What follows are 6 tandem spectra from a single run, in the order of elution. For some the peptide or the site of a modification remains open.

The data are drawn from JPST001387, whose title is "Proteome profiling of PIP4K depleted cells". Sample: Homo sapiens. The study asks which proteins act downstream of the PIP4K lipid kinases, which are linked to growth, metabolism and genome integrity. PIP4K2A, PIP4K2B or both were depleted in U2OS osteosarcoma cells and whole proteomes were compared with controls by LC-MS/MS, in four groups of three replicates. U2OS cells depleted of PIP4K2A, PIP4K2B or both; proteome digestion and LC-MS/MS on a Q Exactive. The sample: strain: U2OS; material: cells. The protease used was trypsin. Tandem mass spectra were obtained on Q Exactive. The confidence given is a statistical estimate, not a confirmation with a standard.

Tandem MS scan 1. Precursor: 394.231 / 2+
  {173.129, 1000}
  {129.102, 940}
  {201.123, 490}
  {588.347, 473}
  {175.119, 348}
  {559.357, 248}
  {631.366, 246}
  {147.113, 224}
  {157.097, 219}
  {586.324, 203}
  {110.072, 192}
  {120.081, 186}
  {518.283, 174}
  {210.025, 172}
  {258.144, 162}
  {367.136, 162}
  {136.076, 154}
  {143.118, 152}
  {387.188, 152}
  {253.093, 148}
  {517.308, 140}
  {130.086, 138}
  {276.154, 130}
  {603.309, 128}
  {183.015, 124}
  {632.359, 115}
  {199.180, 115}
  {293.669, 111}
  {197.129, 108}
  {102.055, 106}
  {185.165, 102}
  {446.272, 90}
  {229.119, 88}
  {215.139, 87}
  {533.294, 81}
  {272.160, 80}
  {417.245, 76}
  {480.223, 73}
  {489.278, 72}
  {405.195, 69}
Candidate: GVLLEEK [99%]
Calculated monoisotopic mass: 786.4487 Da; Protein: MICAL-like protein 1 (MICALL1, Q8N3F8); Species: Homo sapiens; Observed mass: 786.447 Da; Order taken from the database: G1-V2
Assignments: 147.113 -> y(1), 276.154 -> y(2), 405.195 -> y(3), 518.283 -> y(4), 631.366 -> y(5), 157.097 -> b(2), 130.086 -> y(1)-NH3, 258.144 -> y(2)-H2O, 387.188 -> y(3)-H2O, 129.102 -> a(2), 102.055 -> imm. E

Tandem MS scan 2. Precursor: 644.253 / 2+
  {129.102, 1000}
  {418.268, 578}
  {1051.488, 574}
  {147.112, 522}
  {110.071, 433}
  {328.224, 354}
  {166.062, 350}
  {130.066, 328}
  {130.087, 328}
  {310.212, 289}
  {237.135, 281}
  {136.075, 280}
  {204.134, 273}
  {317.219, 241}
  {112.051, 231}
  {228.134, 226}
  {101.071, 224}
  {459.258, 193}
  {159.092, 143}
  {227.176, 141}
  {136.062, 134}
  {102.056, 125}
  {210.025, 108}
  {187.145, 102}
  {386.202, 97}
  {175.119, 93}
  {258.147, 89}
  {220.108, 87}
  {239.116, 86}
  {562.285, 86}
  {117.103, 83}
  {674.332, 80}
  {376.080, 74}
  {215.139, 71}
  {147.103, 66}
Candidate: unknown
Observed mass: 1286.491 Da

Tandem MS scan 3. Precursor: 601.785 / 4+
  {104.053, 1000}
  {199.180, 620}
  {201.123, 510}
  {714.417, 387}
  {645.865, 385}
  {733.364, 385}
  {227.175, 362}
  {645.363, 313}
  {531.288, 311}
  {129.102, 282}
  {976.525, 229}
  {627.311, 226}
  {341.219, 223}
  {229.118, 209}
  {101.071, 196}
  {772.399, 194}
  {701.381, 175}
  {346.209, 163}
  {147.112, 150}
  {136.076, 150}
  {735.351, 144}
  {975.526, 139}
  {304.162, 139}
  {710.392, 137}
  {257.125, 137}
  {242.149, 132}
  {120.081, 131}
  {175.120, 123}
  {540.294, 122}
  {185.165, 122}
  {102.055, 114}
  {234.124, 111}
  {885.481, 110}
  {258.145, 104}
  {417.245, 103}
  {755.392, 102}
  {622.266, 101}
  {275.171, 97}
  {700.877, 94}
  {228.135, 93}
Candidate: ILQEYVEHQVDDAMMANAAQK [90%]
Calculated monoisotopic mass: 2403.1199 Da; Protein: Asparagine synthetase [glutamine-hydrolyzing] (ASNS, P08243); Species: Homo sapiens; Observed mass: 2403.111 Da; Order taken from the database: Q3-D12, A13-M14, M15-A16
Assignments: 147.112 -> y(1), 275.171 -> y(2), 346.209 -> y(3), 417.245 -> y(4), 531.288 -> y(5), 733.364 -> y(7), 227.175 -> b(2), 735.351 -> b(12)++, 129.102 -> y(1)-H2O, 258.145 -> y(2)-NH3, 199.180 -> a(2), 201.123 -> int(VE-CO), 228.135 -> int(QV), 229.118 -> int(VE), 242.149 -> int(LQ), 257.125 -> int(ANA), 101.071 -> imm. Q, 102.055 -> imm. E, 104.053 -> imm. M, 136.076 -> imm. Y

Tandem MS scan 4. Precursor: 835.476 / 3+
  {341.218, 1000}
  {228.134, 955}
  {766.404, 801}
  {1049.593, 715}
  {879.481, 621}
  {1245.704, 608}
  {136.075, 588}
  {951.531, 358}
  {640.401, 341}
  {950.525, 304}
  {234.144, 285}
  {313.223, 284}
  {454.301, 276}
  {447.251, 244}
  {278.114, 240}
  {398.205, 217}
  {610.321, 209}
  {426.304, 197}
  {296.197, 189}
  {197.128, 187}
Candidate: GAVILVSSIAAYNPVVALGVYNVSK [99%]
Calculated monoisotopic mass: 2503.4050 Da; Protein: Dehydrogenase/reductase SDR family member 2, mitochondrial (DHRS2, Q13268); Species: Homo sapiens; Observed mass: 2503.406 Da; Order taken from the database: G1-V3, V6-S7, S8-N13, P14-V15, G19-V20, N22-V23, S24-K25
Assignments: 234.144 -> y(2), 447.251 -> y(4), 610.321 -> y(5), 766.404 -> y(7), 879.481 -> y(8), 950.525 -> y(9), 1049.593 -> y(10), 1245.704 -> y(12), 228.134 -> b(3), 341.218 -> b(4), 454.301 -> b(5), 640.401 -> b(7), 313.223 -> a(4), 426.304 -> a(5), 197.128 -> int(PV), 278.114 -> int(YN), 296.197 -> int(PVV), 136.075 -> imm. Y, 951.531 -> y(9) iso1

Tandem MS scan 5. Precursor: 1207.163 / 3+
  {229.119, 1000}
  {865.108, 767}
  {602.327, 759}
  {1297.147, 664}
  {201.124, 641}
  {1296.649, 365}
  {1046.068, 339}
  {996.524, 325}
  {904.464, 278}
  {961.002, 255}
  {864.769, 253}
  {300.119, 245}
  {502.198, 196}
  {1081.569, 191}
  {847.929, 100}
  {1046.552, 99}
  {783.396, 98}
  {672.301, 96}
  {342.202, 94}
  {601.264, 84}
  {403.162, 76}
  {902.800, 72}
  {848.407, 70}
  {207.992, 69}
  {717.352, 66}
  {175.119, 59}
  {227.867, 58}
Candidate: unknown
Observed mass: 3618.467 Da

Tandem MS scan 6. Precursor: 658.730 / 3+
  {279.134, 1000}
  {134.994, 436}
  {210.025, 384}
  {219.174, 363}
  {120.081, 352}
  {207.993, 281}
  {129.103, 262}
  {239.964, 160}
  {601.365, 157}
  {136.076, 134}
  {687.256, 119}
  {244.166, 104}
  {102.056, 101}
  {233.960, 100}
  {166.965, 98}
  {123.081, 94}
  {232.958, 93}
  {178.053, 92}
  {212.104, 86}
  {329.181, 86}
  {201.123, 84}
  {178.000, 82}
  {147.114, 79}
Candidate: no reliable match
Observed mass: 1973.168 Da